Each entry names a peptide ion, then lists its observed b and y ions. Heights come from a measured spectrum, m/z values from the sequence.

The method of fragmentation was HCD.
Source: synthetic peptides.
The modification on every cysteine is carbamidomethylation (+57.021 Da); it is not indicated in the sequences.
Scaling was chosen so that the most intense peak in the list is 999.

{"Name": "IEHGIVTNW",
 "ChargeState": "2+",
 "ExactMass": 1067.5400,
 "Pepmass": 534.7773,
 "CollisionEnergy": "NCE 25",
 "mz": [205.0972, 864.4574, 649.3668, 550.2984, 319.1401, 750.4145, 420.1878, 437.2143, 380.1928, 432.7323, 519.2562, 243.1339, 375.7109],
 "intensity": [999, 958, 846, 479, 393, 322, 186, 130, 121, 73, 63, 40, 25],
 "ion": ["y1+", "b8+", "b6+", "b5+", "y2+", "b7+", "y3+", "b4+", "b3+", "b8++", "y4+", "b2+", "b7++"]}

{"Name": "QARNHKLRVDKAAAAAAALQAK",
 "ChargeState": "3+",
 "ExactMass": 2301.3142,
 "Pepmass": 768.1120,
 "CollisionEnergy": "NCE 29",
 "mz": [609.8444, 922.5217, 979.0638, 1043.0930, 218.1499, 1084.6473, 887.0032, 346.2085, 815.9661, 147.1128, 956.5524, 1078.6116, 709.4104, 459.2926],
 "intensity": [999, 887, 737, 673, 436, 281, 269, 251, 237, 218, 139, 133, 123, 104],
 "ion": ["b10++", "b18++", "b19++", "b20++", "y2+", "y12+", "b17++", "y3+", "b15++", "y1+", "y11+", "b21++", "b12++", "y4+"]}

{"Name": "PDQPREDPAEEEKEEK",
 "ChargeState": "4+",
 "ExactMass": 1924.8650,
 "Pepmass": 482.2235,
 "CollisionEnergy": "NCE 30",
 "mz": [419.6881, 610.2780, 544.7590, 503.7331, 568.2543, 213.0870, 276.1554, 571.9357, 529.2495, 791.3781, 920.4207, 147.1128, 331.6714, 468.2145, 793.3707, 341.1456, 662.3356, 550.9129, 533.2930, 632.7756, 838.3690, 405.1980, 593.9271, 460.7140, 396.1927, 267.1501, 697.2969, 362.1747, 991.4578, 1006.4589, 496.2326, 602.2724, 666.7937, 1088.5106, 363.5084, 331.1575],
 "intensity": [999, 871, 563, 395, 296, 270, 253, 253, 247, 188, 187, 186, 184, 182, 173, 166, 161, 155, 153, 131, 122, 103, 83, 75, 73, 61, 55, 43, 38, 35, 33, 27, 22, 20, 19, 14],
 "ion": ["b7++", "y15+++", "y9++", "b9++", "b10++", "b2+", "y2+", "y14+++", "y13+++", "y6+", "y7+", "y1+", "y5++", "b8++", "y13++", "b3+", "y5+", "b14+++", "y4+", "b11++", "b7+", "y3+", "b15+++", "y7++", "y6++", "y4++", "b12++", "b6++", "y8+", "b9+", "y8++", "y10++", "y11++", "y9+", "y9+++", "y8+++"]}

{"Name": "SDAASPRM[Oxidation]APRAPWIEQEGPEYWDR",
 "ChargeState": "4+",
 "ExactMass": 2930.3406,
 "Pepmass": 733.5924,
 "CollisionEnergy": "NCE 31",
 "mz": [922.4053, 755.8646, 812.4067, 876.9279, 865.3839, 175.1190, 639.2885, 476.2252, 433.1956, 203.0663, 1051.4480, 940.9572, 290.1459, 910.4345, 1005.4785, 1033.9893, 274.1034, 881.4080, 461.7063, 886.7554, 1179.5065, 670.6548, 345.1405],
 "intensity": [999, 914, 836, 794, 644, 642, 562, 453, 440, 316, 307, 256, 238, 202, 190, 187, 167, 159, 157, 135, 91, 67, 46],
 "ion": ["y7+", "b14++", "b15++", "b16++", "y6+", "y1+", "y4+", "y3+", "y6++", "b2+", "y8+", "b17++", "y2+", "y23+++", "b18++", "b19++", "b3+", "b23+++", "y7++", "y22+++", "y9+", "b18+++", "b4+"]}

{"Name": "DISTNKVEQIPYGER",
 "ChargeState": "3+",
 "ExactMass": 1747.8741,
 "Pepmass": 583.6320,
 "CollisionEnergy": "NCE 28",
 "mz": [621.2991, 760.8888, 311.1532, 1015.5055, 229.1183, 991.4843, 524.2463, 734.3832, 1090.5527, 862.4418, 508.2564, 175.1190, 887.4469, 758.4043, 659.3359, 717.3728, 361.1830, 666.8489, 1128.5895, 609.8275, 316.1503],
 "intensity": [999, 643, 308, 221, 155, 96, 90, 79, 69, 57, 54, 53, 52, 48, 46, 46, 24, 22, 19, 19, 16],
 "ion": ["y5+", "y13++", "y5++", "b9+", "b2+", "y8+", "y4+", "y6+", "y9+", "y7+", "b9++", "y1+", "b8+", "b7+", "b6+", "y12++", "y3+", "y11++", "b10+", "y10++", "b3+"]}

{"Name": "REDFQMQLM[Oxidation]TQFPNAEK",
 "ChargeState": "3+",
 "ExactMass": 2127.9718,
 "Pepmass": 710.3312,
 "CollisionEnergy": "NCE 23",
 "mz": [935.4040, 705.3566, 558.2882, 934.4629, 676.3049, 1081.4983, 524.7477, 598.2654, 786.3527, 1048.4880, 468.2056, 807.3454, 833.4152, 712.8185, 597.7948, 648.7892, 1194.5823, 541.2527, 404.1763, 276.1554, 927.4191, 661.8241, 147.1128, 548.2463, 467.7351, 338.6561, 727.3444, 347.1925, 991.9404, 1296.5712, 417.2112, 401.1779, 461.2354, 1322.6409, 279.6477, 353.1819, 891.9005, 1424.6296],
 "intensity": [999, 890, 855, 777, 728, 626, 593, 558, 459, 419, 401, 350, 345, 301, 297, 280, 264, 257, 194, 163, 145, 123, 120, 119, 118, 107, 84, 81, 65, 58, 53, 51, 47, 40, 39, 16, 16, 13],
 "ion": ["b7+", "y6+", "y5+", "y8+", "b5+", "y9+", "b8++", "b9++", "b12++", "b8+", "b7++", "b6+", "y7+", "b11++", "y10++", "b10++", "y10+", "y9++", "b6++", "y2+", "b15++", "y11++", "y1+", "b4+", "y8++", "b5++", "y12++", "y3+", "b16++", "b10+", "y7++", "b3+", "y4+", "y11+", "y5++", "y6++", "b14++", "b11+"]}